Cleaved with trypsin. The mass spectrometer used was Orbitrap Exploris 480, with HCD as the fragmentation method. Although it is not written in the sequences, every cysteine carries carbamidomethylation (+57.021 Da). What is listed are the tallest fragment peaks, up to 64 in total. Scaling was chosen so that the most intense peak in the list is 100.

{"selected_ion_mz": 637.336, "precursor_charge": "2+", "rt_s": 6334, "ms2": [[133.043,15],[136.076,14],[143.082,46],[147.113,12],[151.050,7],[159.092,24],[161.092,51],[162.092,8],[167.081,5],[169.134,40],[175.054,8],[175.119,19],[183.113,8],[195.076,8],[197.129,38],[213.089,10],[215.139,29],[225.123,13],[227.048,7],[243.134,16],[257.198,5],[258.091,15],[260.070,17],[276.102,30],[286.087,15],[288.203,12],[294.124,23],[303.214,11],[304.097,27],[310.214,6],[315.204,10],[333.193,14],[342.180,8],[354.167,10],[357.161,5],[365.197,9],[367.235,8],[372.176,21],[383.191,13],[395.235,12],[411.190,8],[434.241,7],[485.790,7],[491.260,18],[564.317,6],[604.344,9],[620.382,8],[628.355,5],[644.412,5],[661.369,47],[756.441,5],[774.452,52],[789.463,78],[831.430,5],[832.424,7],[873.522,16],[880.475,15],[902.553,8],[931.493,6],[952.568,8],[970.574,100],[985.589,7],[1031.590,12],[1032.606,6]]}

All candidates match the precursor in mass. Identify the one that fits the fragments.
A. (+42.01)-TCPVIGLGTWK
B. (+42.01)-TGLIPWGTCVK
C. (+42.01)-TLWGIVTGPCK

Answer: A

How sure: fairly confident, 85%
Identified fragments:
mz,ion
133.043,imm C(cam)
147.113,y1
159.092,imm W
276.102,a2
286.087,b2-H2O
304.097,b2
310.214,int(PVI)
333.193,y2
357.161,int(CPV)
367.235,int(PVIG)
434.241,y3
485.790,y9++
491.260,y4
604.344,y5
661.369,y6
756.441,y7-H2O
774.452,y7
873.522,y8
952.568,y9-H2O
970.574,y9